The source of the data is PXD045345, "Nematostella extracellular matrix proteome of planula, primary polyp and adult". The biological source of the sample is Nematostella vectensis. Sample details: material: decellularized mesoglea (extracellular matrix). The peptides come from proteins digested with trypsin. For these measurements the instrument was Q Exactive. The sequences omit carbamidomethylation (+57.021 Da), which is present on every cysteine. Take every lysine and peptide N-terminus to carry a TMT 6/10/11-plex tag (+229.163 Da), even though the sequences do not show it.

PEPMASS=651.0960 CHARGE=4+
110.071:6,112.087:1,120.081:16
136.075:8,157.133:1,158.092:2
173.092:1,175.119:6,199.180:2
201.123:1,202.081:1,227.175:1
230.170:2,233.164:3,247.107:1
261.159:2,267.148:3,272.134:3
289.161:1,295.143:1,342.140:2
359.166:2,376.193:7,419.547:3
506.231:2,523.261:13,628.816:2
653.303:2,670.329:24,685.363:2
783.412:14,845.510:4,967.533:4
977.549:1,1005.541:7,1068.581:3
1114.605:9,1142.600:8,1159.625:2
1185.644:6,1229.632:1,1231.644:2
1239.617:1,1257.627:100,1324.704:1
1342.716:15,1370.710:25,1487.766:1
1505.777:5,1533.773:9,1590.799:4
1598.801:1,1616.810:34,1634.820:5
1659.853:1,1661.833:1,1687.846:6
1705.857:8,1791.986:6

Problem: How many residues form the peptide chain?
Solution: 17 amino acid residues.

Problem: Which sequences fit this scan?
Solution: EKECHDIYTALLFFSNR
P(correct): 0.99
Other possibilities: none close

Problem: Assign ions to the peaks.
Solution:
110.071	imm. H
112.087	imm. R-NH3
120.081	imm. F
136.075	imm. Y
158.092	y1-NH3
173.092	int. TA
175.119	y1
199.180	int. LL-CO
202.081	int. SN
227.175	int. LL
230.170	intact tag
233.164	int. LF-CO
261.159	int. LF
267.148	int. FF-CO
272.134	y2-NH3
289.161	y2
295.143	int. FF
359.166	y3-NH3
376.193	y3
506.231	y4-NH3
523.261	y4
653.303	y5-NH3
670.329	y5
783.412	y6
845.510	b3
967.533	y8
977.549	a4
1005.541	b4
1068.581	y9
1114.605	a5
1142.600	b5
1229.632	a6
1231.644	y10
1239.617	b6-H2O
1257.627	b6
1342.716	a7
1370.710	b7
1505.777	a8
1533.773	b8
1616.810	b9-H2O
1634.820	b9
1687.846	b10-H2O
1705.857	b10

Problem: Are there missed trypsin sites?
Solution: 1, after K2.